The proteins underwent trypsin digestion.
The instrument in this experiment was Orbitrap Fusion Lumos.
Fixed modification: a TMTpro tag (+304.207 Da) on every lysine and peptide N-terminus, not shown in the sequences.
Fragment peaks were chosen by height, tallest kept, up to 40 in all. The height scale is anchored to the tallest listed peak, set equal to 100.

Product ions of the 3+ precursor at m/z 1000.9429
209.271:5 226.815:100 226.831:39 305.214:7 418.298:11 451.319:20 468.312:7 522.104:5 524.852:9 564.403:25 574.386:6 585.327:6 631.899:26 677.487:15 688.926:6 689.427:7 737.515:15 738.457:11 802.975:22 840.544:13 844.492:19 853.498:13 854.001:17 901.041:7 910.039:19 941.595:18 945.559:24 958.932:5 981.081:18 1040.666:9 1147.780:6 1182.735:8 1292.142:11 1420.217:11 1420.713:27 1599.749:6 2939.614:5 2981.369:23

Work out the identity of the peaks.
* 631.899 = b6++
* 564.403 = y2
* 945.559 = b12++
* 802.975 = b9++
* 451.319 = y1
* 844.492 = b10-H2O++
* 910.039 = b11++
* 941.595 = y5
* 981.081 = b13++
* 854.001 = b10++ isotope
* 677.487 = y3
* 737.515 = b1
* 853.498 = b10++
* 840.544 = y4
* 738.457 = b8++
* 1040.666 = y6
* 524.852 = b4++
* 1182.735 = y8
* 901.041 = b11-H2O++
* 305.214 = intact tag
* 468.312 = b3++
* 689.427 = b7++ isotope
* 688.926 = b7++
* 574.386 = b5++

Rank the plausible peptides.
  KPTIVN[+0.9840]NVETLAAVTYIIK (0.95)

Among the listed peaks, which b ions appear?
b1, b3, b4, b5, b6, b7, b8, b9, b10, b11, b12 and b13.

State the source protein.
NADH-quinone oxidoreductase subunit F (nuoF, Q6MIR7), residues 202 to 220.

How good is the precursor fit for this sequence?
The calculated m/z equals 1000.9437; accordingly, the error equals -0.8 ppm.

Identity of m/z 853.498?
The signal at m/z 853.498 is annotated b10++: the first 10 residues (KPTIVNNVET), charge 2+.